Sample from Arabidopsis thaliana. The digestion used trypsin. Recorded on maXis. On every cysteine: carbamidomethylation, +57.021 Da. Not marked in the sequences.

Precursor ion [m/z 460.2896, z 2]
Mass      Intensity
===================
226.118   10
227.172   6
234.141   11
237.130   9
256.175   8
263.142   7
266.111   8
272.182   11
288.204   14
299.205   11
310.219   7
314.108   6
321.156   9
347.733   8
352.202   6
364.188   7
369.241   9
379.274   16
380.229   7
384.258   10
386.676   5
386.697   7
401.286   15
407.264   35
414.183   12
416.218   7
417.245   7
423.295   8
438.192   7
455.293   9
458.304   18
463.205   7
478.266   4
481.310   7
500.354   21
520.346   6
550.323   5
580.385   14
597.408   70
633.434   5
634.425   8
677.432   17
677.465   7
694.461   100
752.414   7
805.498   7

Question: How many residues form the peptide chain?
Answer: Residues: 8.

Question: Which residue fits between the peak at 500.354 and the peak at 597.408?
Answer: They sit 97.054 apart, and that matches proline (P) (residue mass 97.053).

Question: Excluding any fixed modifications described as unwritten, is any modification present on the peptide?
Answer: Modifications to report: none.

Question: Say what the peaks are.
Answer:
288.204,y(2) +IR
401.286,y(3) +L
500.354,y(4) +V
597.408,y(5) +P
299.205,y(5)++
694.461,y(6) +P
347.733,y(6)++
226.118,b(2) +PQ
384.258,y(3)-NH3
580.385,y(5)-NH3
677.432,y(6)-NH3
805.498,y(7)-NH3
407.264,int(PPVL)
423.295,int(PVLI)
520.346,int(PPVLI)

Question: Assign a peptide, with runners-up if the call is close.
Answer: PQPPVLIR
Probability: 99%

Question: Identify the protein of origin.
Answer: Protein LUTEIN DEFICIENT 5, chloroplastic (CYP97A3, Q93VK5), residues 439 to 446 (shared; other genes: 1).

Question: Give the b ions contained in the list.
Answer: b2.

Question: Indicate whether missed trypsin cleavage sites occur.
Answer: Count: 0.